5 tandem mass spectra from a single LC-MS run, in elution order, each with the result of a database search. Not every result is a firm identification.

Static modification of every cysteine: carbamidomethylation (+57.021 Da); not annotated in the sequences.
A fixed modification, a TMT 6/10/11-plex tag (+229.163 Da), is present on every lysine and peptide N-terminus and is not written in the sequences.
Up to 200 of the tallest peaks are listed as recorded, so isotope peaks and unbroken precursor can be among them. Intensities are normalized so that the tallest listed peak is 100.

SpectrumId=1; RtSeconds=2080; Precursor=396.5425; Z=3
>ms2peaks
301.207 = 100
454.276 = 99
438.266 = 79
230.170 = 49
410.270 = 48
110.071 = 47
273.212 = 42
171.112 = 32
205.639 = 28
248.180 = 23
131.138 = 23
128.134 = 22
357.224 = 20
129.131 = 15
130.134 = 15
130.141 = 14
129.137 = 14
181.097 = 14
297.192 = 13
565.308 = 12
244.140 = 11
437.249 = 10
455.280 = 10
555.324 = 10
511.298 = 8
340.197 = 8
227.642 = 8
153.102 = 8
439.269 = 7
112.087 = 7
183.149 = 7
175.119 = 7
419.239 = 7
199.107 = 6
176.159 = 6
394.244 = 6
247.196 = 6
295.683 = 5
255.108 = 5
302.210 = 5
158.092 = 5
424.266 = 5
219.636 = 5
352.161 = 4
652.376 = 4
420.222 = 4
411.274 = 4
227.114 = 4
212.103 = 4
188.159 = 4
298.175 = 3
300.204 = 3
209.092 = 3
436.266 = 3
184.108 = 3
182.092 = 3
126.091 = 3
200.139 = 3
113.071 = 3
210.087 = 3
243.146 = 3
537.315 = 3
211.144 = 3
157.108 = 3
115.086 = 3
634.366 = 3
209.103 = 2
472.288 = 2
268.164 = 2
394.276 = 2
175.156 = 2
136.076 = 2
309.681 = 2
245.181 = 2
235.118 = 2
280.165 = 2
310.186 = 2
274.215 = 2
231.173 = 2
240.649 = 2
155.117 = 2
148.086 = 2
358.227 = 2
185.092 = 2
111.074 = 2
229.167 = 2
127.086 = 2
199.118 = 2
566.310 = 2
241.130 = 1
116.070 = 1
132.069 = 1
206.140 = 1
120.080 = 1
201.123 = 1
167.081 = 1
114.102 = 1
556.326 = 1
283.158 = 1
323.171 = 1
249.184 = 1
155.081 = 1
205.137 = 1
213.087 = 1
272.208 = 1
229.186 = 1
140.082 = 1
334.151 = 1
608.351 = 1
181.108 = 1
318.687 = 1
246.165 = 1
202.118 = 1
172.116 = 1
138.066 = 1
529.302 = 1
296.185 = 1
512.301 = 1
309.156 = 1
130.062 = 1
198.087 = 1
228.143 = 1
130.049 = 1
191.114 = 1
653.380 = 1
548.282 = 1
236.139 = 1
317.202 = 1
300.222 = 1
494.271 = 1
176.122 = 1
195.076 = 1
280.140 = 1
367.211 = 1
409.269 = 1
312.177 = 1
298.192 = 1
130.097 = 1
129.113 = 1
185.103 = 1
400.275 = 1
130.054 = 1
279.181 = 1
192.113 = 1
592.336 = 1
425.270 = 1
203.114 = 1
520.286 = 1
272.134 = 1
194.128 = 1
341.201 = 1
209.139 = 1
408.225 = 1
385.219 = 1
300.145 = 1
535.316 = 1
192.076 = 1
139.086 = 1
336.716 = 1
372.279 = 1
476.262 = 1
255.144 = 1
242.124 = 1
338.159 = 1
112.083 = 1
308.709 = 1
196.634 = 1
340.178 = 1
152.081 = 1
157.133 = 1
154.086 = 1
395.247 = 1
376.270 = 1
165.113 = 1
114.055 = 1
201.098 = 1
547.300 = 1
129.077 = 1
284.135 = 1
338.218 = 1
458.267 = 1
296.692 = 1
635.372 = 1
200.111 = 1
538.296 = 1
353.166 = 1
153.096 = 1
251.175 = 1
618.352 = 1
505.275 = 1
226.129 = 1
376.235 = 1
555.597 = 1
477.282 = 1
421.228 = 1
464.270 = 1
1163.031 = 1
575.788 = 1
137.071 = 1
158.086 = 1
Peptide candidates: {"AHPTPLS(ph)R": 0.99}
Specificity: one end was not made by the enzyme
Annotated peaks: y1 (175.119); b1 (301.207); b2 (438.266); b2++ (219.636); b3 (535.316); b3++ (268.164); b4++ (318.687); b5++ (367.211); y1-H2O (157.108); y1-NH3 (158.092); y2-H3PO4 (244.140); y3-H3PO4 (357.224); y4-H3PO4 (454.276); y4-H3PO4++ (227.642); y5-H3PO4 (555.324); y6-H3PO4 (652.376); b4-H2O (618.352); b4-H2O++ (309.681); b7-H3PO4++ (458.267); a1 (273.212); a2 (410.270); int PT-CO (171.112); int PT-H2O (181.097); int PL-CO (183.149); int PT (199.107); int PL (211.144); int HP (235.118); imm(H) (110.071); imm(R-NH3) (112.087); imm(R) (129.113); tag ion (230.170); tag reporter (128.134); tag reporter (129.131); tag reporter (129.137); tag reporter (130.134); tag reporter (130.141); tag reporter (131.138); imm(H) M+1 (111.074); int PT-CO M+1 (172.116); y1 M+1 (176.122); int PT M+1 (200.111); y4-H3PO4++ M+1 (228.143); tag ion M+1 (231.173); a1 M+1 (274.215); b1 M+1 (302.210); y3-H3PO4 M+1 (358.227); a2 M+1 (411.274); b2 M+1 (439.269); y4-H3PO4 M+1 (455.280); y5-H3PO4 M+1 (556.326); y6-H3PO4 M+1 (653.380)

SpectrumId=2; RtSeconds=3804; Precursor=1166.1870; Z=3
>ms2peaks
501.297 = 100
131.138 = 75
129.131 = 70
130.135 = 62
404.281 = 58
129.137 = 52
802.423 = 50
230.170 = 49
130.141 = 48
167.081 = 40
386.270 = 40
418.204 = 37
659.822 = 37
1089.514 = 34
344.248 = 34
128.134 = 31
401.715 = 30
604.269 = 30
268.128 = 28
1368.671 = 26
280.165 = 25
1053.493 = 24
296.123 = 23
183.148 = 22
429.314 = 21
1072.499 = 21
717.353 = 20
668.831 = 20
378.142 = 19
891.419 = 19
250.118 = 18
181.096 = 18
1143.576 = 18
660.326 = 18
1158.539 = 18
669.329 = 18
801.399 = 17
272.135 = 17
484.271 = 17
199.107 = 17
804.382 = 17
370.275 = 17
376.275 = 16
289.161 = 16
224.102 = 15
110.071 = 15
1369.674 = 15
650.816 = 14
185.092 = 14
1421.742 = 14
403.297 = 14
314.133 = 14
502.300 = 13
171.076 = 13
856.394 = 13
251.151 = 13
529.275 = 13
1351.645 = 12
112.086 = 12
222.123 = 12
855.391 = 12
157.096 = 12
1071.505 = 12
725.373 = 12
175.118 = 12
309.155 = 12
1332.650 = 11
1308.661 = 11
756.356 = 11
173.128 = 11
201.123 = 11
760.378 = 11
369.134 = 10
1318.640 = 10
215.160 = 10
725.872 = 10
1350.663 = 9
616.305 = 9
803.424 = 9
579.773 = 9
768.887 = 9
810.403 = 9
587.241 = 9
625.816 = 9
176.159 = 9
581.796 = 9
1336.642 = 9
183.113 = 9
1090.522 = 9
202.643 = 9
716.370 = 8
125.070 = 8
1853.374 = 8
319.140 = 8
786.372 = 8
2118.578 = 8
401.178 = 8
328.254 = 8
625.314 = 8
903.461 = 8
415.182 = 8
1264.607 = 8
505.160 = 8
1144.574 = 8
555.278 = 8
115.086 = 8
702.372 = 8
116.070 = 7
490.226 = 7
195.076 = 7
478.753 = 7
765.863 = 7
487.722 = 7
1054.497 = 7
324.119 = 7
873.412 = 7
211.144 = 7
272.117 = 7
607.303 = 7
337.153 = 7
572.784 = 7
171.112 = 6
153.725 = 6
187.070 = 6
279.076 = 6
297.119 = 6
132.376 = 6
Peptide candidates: {"RNSVDTATSSSLST(ph)PSEPLS(ph)PTSSLGEERN as its M+1 isotope": 0.20, "RNS(ph)VDTATSSSLSTPSEPLS(ph)PTSSLGEERN as its M+1 isotope": 0.20, "RNSVDTATSSSLSTPS(ph)EPLS(ph)PTSSLGEERN as its M+1 isotope": 0.10, "RNSVDTATSSSLS(ph)TPSEPLS(ph)PTSSLGEERN as its M+1 isotope": 0.10}
Too few site-determining ions to place the modification firmly.
Annotated peaks, assuming the first: y2 (289.161); y3 (418.204); y5 (604.269); y6 (717.353); y7 (804.382); y8 (891.419); y10 (1089.514); b1 (386.270); y2-NH3 (272.135); y3-NH3 (401.178); y5-NH3 (587.241); y7-H2O (786.372); y8-H2O (873.412); y10-H2O (1071.505); y11-H3PO4 (1158.539); y11-H3PO4++ (579.773); y13-H3PO4 (1368.671); b7-NH3++ (478.753); b8-NH3++ (529.275); b10-NH3++ (616.305); b11-NH3 (1318.640); b11-NH3++ (659.822); b12-NH3++ (716.370); int PSE-H2O (296.123); int PSE (314.133); int PLS(ph) (378.142); imm(R-NH3) (112.086); tag ion (230.170); tag reporter (128.134); tag reporter (129.131); tag reporter (129.137); tag reporter (130.135); tag reporter (130.141); tag reporter (131.138); b11-NH3++ M+1 (660.326); y10 M+1 (1090.522); y13-H3PO4 M+1 (1369.674)

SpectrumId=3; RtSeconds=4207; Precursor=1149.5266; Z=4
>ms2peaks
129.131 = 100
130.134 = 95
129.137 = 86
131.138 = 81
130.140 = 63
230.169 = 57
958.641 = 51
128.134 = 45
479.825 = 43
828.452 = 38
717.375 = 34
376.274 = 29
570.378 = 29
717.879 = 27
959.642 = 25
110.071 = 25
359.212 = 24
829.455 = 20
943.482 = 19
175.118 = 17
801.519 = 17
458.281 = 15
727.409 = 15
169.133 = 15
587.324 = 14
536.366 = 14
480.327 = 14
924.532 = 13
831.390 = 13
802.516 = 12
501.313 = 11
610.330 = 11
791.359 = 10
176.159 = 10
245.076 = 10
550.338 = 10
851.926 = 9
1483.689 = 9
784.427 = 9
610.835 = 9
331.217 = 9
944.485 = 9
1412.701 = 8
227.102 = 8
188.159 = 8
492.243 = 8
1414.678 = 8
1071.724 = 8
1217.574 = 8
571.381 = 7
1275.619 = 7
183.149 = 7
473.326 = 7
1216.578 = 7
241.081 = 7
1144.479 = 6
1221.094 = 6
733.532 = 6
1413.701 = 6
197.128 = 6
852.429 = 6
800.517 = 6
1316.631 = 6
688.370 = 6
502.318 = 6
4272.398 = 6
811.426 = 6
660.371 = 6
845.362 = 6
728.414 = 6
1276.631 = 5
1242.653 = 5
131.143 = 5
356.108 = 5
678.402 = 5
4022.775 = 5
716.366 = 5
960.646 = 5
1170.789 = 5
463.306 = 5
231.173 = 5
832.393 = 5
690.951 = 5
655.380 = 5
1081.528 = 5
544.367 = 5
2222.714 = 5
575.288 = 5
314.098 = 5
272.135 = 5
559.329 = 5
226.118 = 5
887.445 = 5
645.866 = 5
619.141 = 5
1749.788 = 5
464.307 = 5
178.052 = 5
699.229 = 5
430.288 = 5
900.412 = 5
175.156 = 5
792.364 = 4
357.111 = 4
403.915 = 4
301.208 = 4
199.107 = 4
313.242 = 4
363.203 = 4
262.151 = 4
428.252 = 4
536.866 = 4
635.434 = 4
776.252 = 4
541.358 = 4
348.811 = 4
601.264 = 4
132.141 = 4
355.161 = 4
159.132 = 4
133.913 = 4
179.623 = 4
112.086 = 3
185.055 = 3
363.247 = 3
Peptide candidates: {"ESESEAKVDGET(ph)AS(ph)DSESRAESAPLPVSADDTPEVLNR as its M+2 isotope": 0.25, "ESESEAKVDGET(ph)ASDSESRAES(ph)APLPVSADDTPEVLNR as its M+2 isotope": 0.20, "ESESEAKVDGET(ph)ASDS(ph)ESRAESAPLPVSADDTPEVLNR as its M+2 isotope": 0.20, "ESESEAKVDGET(ph)ASDSES(ph)RAESAPLPVSADDTPEVLNR as its M+2 isotope": 0.20}
Too few site-determining ions to place the modification firmly.
Annotated peaks, assuming the first: y1 (175.118); y4 (501.313); y6 (727.409); y7 (828.452); y8 (943.482); y11 (1216.578); y13 (1412.701); b1 (359.212); b3 (575.288); b5 (791.359); b7++ (610.330); b9++ (717.375); y2-NH3 (272.135); y7-NH3 (811.426); b12-H3PO4++ (851.926); b13-H3PO4++ (887.445); a1 (331.217); imm(R-NH3) (112.086); tag ion (230.169); tag reporter (128.134); tag reporter (129.131); tag reporter (129.137); tag reporter (130.134); tag reporter (130.140); tag reporter (131.138); tag reporter (131.143); tag reporter M+1 (132.141); tag ion M+1 (231.173); y4 M+1 (502.318); b7++ M+1 (610.835); b9++ M+1 (717.879); y6 M+1 (728.414); b5 M+1 (792.364); y7 M+1 (829.455); b12-H3PO4++ M+1 (852.429); y8 M+1 (944.485); y11 M+1 (1217.574); y13 M+1 (1413.701)

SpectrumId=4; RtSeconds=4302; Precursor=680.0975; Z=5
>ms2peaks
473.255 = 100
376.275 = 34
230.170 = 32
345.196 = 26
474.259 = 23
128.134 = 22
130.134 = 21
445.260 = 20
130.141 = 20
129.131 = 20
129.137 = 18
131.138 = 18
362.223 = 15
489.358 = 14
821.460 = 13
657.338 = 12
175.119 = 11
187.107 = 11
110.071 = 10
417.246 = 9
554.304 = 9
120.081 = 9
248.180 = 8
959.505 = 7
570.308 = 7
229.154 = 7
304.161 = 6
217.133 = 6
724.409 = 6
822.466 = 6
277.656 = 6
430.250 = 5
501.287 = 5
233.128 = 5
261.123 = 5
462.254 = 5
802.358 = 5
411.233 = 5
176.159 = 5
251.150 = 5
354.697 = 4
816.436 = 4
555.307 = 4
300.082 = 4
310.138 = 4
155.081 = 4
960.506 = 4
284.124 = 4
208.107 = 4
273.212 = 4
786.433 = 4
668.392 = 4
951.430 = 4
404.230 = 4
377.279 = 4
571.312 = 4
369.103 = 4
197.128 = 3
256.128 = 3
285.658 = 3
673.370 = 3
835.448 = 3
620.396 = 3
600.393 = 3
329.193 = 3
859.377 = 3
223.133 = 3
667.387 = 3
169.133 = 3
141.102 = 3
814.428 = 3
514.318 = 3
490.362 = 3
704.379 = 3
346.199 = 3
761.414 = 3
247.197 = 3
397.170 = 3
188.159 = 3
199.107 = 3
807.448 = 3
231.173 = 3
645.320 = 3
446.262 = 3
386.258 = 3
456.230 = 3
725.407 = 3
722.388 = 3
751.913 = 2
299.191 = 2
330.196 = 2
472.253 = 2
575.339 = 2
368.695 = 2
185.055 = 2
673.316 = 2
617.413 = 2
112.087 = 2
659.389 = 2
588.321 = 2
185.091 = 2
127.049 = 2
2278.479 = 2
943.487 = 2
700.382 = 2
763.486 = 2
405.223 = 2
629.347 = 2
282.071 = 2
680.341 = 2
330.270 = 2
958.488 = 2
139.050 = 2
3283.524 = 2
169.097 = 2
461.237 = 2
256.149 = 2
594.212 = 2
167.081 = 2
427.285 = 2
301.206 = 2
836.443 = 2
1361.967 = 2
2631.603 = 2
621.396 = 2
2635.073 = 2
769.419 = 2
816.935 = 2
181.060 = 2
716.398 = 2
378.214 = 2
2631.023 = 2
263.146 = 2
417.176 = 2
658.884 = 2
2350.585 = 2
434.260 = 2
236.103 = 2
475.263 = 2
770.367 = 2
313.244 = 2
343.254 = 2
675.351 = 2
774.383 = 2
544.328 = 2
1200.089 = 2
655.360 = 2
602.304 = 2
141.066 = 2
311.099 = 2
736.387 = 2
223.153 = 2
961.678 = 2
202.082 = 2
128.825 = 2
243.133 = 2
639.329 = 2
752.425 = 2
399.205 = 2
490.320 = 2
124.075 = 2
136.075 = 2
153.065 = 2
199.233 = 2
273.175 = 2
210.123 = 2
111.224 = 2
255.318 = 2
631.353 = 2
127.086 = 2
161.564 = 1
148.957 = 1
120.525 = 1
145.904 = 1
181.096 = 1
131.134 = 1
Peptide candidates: unidentified

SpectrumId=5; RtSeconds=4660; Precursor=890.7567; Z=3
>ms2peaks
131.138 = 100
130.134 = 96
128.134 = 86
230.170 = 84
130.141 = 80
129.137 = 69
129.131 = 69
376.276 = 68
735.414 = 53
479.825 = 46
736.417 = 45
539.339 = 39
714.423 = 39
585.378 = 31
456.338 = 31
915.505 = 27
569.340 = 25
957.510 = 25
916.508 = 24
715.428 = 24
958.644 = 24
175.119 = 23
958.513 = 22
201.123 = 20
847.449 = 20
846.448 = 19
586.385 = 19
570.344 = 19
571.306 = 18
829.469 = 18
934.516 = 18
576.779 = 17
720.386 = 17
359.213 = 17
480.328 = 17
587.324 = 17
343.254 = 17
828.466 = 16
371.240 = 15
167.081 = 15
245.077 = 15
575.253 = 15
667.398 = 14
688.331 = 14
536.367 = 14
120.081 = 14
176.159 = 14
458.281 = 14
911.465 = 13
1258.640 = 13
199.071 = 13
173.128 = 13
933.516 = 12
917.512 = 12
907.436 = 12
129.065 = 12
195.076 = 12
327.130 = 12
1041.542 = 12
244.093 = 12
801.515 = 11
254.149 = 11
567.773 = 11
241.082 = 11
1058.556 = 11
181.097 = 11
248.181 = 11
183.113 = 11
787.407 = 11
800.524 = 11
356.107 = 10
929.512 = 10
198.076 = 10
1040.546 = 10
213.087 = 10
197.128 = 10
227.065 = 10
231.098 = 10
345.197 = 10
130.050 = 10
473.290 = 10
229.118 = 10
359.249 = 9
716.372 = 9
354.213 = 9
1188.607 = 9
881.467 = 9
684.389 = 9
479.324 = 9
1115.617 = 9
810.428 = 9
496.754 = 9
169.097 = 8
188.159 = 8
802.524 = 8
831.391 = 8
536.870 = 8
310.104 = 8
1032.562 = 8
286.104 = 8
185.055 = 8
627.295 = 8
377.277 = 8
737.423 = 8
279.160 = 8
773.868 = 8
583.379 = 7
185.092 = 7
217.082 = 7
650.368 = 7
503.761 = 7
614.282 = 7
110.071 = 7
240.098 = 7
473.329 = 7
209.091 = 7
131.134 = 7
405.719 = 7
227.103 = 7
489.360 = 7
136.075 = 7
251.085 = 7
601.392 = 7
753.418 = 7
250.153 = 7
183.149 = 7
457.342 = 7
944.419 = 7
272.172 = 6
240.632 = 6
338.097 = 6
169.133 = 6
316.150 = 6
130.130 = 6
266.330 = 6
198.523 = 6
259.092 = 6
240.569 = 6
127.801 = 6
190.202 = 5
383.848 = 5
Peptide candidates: {"LLEENETEAVT(ph)VPTPS(ph)PTPVR as its M+2 isotope": 0.65, "LLEENETEAVTVPT(ph)PS(ph)PTPVR as its M+2 isotope": 0.25}
Too few site-determining ions to place the modification firmly.
Annotated peaks, assuming the first: y1 (175.119); y3 (371.240); y5 (569.340); b1 (343.254); b2 (456.338); b3 (585.378); b4 (714.423); b5 (828.466); b6 (957.510); b7 (1058.556); b9 (1258.640); y3-NH3 (354.213); y7-H3PO4 (735.414); y9-H3PO4 (933.516); b7-H2O (1040.546); a6 (929.512); tag ion (230.170); tag reporter (128.134); tag reporter (129.131); tag reporter (129.137); tag reporter (130.130); tag reporter (130.134); tag reporter (130.141); tag reporter (131.134); tag reporter (131.138); b2 M+1 (457.342); y5 M+1 (570.344); b3 M+1 (586.385); b4 M+1 (715.428); y7-H3PO4 M+1 (736.417); y7-H3PO4 M+2 (737.423); b5 M+1 (829.469); y9-H3PO4 M+1 (934.516); b6 M+1 (958.513); b7-H2O M+1 (1041.542)

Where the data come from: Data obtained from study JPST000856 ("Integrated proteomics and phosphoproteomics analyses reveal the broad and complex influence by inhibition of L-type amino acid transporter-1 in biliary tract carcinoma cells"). The sample material stems from Homo sapiens. Experimental condition: strain: KKU-100; material: biliary tract cancer cells; extract: IMAC phosphopeptide enrichment. The digestion used trypsin. Spectra from Q Exactive.